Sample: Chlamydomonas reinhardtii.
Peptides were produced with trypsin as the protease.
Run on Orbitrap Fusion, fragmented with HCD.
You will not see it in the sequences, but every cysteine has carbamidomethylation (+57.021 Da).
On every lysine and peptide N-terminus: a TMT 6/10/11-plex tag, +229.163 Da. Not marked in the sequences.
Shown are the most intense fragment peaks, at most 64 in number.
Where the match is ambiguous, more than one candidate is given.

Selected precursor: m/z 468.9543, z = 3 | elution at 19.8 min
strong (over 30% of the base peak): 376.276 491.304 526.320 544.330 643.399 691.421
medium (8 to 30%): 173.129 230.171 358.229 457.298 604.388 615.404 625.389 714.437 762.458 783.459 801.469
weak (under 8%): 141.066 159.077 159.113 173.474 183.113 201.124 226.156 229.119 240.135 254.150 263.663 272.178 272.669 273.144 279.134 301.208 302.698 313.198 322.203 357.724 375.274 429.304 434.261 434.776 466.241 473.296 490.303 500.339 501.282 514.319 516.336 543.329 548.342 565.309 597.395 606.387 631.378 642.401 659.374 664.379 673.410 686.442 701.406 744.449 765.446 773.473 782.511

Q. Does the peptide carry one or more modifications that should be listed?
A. Nope.

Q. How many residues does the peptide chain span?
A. It has 10 residues.

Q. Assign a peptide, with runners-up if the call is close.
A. AGVSVASLDK
Posterior probability: 99%

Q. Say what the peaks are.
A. 141.066 int(AS-H2O), 159.077 int(AS), 173.129 int(SL-CO), 183.113 int(SL-H2O), 201.124 int(SL), 229.119 int(LD), 230.171 tag ion, 301.208 b1, 302.698 y3(2+), 358.229 b2, 376.276 y1, 429.304 a3, 457.298 b3, 473.296 y2-H2O, 491.304 y2, 516.336 a4, 526.320 b4-H2O, 544.330 b4, 604.388 y3, 615.404 a5, 625.389 b5-H2O, 643.399 b5, 673.410 y4-H2O, 686.442 a6, 691.421 y4, 714.437 b6, 744.449 y5-H2O, 762.458 y5, 773.473 a7, 783.459 b7-H2O, 801.469 b7

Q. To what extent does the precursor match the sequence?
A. Since the calculated m/z is 468.9536, the error works out to +1.5 ppm.